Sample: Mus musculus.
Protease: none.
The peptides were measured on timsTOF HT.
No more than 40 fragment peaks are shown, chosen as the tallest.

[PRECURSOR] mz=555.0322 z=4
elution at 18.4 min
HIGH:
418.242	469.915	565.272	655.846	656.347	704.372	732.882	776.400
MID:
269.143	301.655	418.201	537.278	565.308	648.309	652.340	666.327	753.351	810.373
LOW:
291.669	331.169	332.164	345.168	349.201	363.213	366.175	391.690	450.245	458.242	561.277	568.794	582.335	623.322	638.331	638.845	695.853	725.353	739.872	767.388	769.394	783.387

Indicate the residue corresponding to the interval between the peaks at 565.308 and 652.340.
A difference of 87.032 is observed; it matches serine (S), residue mass 87.032.

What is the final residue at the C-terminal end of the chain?
G, glycine.

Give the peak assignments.
418.242 (y4) | 565.308 (y5) | 652.340 (y6) | 655.846 (y13^2) | 704.372 (y14^2) | 469.915 (y14^3) | 732.882 (y15^2) | 776.400 (y16^2) | 331.169 (b3) | 418.201 (b4) | 565.272 (b5) | 666.327 (b6) | 753.351 (b7) | 810.373 (b8) | 739.872 (b15^2) | 783.387 (b16^2) | 695.853 (y14-NH3^2) | 767.388 (y16-H2O^2) | 648.309 (b6-H2O) | 537.278 (a5) | 725.353 (a7) | 582.335 (int. PGARIS)

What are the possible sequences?
SSRSFTSGPGARISSSSFSRVG, high

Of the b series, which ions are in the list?
b3, b4, b5, b6, b7, b8, b15 and b16.

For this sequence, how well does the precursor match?
Against the calculated m/z of 555.0306, the error is +2.8 ppm.